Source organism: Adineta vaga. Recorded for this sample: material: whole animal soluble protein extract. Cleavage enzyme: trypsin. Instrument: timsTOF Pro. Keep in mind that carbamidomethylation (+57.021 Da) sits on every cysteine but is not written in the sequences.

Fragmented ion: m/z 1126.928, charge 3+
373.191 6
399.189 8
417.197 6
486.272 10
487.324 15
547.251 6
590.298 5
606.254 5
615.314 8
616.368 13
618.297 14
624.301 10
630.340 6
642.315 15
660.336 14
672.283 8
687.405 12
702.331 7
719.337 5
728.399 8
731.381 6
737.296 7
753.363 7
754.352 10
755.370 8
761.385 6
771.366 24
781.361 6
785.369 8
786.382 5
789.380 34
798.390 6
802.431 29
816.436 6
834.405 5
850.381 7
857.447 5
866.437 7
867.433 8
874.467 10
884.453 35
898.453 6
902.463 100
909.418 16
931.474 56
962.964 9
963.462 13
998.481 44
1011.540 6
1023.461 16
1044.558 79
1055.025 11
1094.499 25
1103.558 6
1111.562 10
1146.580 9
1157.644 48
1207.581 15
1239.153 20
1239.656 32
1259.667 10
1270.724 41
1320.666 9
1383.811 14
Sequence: EISSPQFLPFLMEYQNAILIIEDAENIIK
P(correct): 99%
Mods: none
Formula: C156H244N34O47S
Theoretical neutral mass: 3377.7469 Da
Backbone bonds with an ion: 15 of 28
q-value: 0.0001
Assignments: b8 902.463; y9 1044.558; y8 931.474; y10 1157.644; y11 1270.724; b8-H2O 884.453; b7 789.380; y21^2 isotope 1239.656; y7 802.431; b7-H2O 771.366; y21^2 1239.153; b6 642.315; y4 487.324; internal PFLME 618.297; y12 1383.811; y5 616.368; y6 687.405; a8 874.467; internal PQFL 486.272; b11 1259.667; b6-H2O 624.301; b10 1146.580; b4-H2O 399.189; b4 417.197; internal PQF 373.191; internal PFLMEY 781.361; a7 761.385